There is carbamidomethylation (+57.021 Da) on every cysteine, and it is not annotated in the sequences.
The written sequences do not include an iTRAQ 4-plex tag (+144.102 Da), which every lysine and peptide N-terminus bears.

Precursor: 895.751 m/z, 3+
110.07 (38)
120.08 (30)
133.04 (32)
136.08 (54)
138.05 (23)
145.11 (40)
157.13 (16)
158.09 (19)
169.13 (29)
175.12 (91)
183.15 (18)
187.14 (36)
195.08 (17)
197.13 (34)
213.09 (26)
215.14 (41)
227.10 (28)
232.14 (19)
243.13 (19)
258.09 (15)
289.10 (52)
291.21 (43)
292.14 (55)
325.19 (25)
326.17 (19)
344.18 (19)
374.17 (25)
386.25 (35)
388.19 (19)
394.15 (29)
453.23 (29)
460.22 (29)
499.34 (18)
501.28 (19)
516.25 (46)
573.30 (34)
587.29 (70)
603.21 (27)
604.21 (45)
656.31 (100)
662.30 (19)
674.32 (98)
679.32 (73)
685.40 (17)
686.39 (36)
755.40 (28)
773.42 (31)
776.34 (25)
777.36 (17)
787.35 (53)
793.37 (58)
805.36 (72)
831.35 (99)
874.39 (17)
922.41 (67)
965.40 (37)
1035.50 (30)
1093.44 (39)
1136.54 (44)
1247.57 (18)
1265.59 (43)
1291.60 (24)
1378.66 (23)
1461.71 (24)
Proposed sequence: ENQASMCQLTLETLENPEFMR - firm, 99%
PTMs: only the fixed ones
Monoisotopic mass: 2684.2366 Da
Explained intensity: 63%
Bond coverage: 16 of 20
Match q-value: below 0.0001
Protein match: Ankyrin repeat and LEM domain-containing protein 2 (Ankle2, Q6P1H6)
Position in protein: 369-389
Residues whose order the peaks leave open: E1-N2, L9-T10, P17-E18, F19-M20
Labelled peaks: 175.12 is y1, 453.23 is y3, 679.32 is y5, 793.37 is y6, 922.41 is y7, 1035.50 is y8, 1136.54 is y9, 1265.59 is y10, 1378.66 is y11, 388.19 is b2, 516.25 is b3, 587.29 is b4, 674.32 is b5, 805.36 is b6, 965.40 is b7, 1093.44 is b8, 158.09 is y1-NH3, 662.30 is y5-NH3, 776.34 is y6-NH3, 1247.57 is y10-H2O, 1461.71 is y12-H2O, 656.31 is b5-H2O, 787.35 is b6-H2O, 187.14 is LT-CO internal, 197.13 is LT-H2O internal, 215.14 is LT internal, 227.10 is PE internal, 243.13 is LE internal, 289.10 is CQ internal, 326.17 is TLE-H2O internal, 344.18 is TLE internal, 374.17 is PEF internal, 120.08 is imm(F), 133.04 is imm(C(cam)), 145.11 is cleaved tag

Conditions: In terms of species, the sample is from Mus musculus. Sample details: material: sperm; itraq mix: Cmtm4 knockout and wild type. Digestion enzyme: trypsin. MS used: Q Exactive.